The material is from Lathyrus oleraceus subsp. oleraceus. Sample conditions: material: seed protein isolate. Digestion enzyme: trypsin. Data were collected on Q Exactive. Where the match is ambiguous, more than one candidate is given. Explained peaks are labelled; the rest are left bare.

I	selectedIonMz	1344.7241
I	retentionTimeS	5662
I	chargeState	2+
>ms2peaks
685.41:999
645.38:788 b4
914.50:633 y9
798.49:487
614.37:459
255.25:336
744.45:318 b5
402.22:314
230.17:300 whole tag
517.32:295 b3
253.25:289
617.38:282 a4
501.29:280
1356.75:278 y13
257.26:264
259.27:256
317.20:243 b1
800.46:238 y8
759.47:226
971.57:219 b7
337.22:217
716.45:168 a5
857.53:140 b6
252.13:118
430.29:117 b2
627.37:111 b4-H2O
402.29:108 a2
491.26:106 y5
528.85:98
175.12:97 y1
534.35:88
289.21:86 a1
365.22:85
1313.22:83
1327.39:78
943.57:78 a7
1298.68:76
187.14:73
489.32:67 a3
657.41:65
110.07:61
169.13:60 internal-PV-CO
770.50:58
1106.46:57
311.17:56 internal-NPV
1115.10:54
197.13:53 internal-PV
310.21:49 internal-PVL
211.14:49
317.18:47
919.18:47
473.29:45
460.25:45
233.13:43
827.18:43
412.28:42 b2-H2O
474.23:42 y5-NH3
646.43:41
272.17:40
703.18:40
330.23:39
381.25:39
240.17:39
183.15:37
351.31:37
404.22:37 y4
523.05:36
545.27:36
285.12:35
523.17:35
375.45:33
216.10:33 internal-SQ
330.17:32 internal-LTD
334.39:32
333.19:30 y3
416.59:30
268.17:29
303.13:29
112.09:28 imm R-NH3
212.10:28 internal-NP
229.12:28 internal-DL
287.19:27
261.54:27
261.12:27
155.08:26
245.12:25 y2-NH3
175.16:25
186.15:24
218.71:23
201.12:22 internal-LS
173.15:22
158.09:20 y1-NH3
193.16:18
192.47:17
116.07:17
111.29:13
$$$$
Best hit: (tmt)-SLSQVLNM(ox)VDLLTDNPVLSAASR
P(correct): 99%
Calculated mass: 2687.4367 Da
Precursor mass error: -1.1 ppm
Explained intensity: 45%
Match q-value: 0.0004
Observed mass: 2687.434 Da